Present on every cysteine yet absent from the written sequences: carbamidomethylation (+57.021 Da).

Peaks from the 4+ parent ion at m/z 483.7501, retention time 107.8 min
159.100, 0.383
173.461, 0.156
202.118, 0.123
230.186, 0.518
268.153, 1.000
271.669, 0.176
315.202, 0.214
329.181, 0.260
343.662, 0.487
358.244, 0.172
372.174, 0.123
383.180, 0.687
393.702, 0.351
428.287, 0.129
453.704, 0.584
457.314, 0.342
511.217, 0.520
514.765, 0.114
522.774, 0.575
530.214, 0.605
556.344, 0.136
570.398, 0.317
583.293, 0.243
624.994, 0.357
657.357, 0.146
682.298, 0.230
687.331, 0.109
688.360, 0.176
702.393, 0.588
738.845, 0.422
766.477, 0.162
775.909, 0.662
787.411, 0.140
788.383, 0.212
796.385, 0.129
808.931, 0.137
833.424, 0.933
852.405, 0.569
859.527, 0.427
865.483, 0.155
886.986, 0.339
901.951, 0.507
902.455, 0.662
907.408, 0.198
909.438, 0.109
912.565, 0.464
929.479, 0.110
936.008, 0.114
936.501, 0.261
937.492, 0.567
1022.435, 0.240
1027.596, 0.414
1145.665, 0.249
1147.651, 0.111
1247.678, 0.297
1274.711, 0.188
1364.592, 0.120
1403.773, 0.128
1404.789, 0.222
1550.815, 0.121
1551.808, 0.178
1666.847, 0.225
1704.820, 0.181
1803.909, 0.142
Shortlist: {"VLQVIVWGDYGRM[Oxidation]DHK": 0.99}
Calculated mass: 1930.9724 Da | Mass error: -0.5 ppm | Cleavages seen: 12 of 15 | Measured neutral mass: 1930.971 Da | Order taken from the database: V1-L2, V6-G8
Ions assigned: 230.186 c2, 268.153 z2, 343.662 z5++, 358.244 c3, 372.174 z6++, 383.180 z3, 453.704 z7++, 457.314 c4, 511.217 z8++, 530.214 z4, 570.398 c5, 682.298 z11++, 702.393 c12++, 738.845 z12++, 775.909 c13++, 788.383 z13++, 833.424 c14++, 852.405 z14++, 901.951 c15++, 902.455 c15++ 13C, 907.408 z7+H, 912.565 c8, 1022.435 z8+H, 1027.596 c9, 1247.678 c11, 1403.773 c12, 1550.815 c13, 1551.808 c13 13C, 1704.820 z14+H

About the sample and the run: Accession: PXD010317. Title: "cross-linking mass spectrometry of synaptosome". Sampled organism(s): Mus musculus. The sample: run type: fraction series; strain: C57BL/6; material: hippocampus; extract: synaptosome fraction; treatment: DSSO cross-linking; fraction: SCX fraction 18. Proteins were digested with trypsin. Acquired on LTQ Orbitrap Elite with ETD.